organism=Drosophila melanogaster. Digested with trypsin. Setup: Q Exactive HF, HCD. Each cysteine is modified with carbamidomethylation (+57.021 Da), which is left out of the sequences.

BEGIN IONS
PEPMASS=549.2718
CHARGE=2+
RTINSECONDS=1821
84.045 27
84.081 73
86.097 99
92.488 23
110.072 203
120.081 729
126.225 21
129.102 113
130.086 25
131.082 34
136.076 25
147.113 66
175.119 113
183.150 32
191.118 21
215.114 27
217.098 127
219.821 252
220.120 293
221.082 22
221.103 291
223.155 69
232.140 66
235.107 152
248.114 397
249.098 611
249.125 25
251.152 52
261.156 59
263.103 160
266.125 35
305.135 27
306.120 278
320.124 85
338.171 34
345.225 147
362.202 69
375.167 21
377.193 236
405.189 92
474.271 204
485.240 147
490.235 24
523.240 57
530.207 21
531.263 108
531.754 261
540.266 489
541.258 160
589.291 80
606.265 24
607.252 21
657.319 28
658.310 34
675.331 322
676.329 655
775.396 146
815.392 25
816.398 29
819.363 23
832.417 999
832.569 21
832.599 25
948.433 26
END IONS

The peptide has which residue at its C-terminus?
Arginine (R).

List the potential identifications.
1. QHGVSDELGR | 0.99

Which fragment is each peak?
175.119: y1
232.140: y2
345.225: y3
474.271: y4
589.291: y5
676.329: y6
775.396: y7
832.417: y8
485.240: y9++
266.125: b2
215.114: y2-NH3
658.310: y6-H2O
815.392: y8-NH3
248.114: b2-H2O
249.098: b2-NH3
305.135: b3-H2O
306.120: b3-NH3
405.189: b4-NH3
606.265: b6-H2O
607.252: b6-NH3
540.266: precursor-H2O++
84.045: Imm-E-H2O
86.097: Imm-L/I
110.072: Imm-H

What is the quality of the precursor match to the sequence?
Calc. m/z 549.2703, error +2.7 ppm.

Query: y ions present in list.
y1, y2, y3, y4, y5, y6, y7, y8 and y9.

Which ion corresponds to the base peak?
Peak at m/z 832.417, assigned y8: the last 8 residues (GVSDELGR), charge 1+.

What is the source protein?
Spectrin beta chain (beta-Spec, Q00963), residues 1826 to 1835 (not unique: other genes encoding it, 1).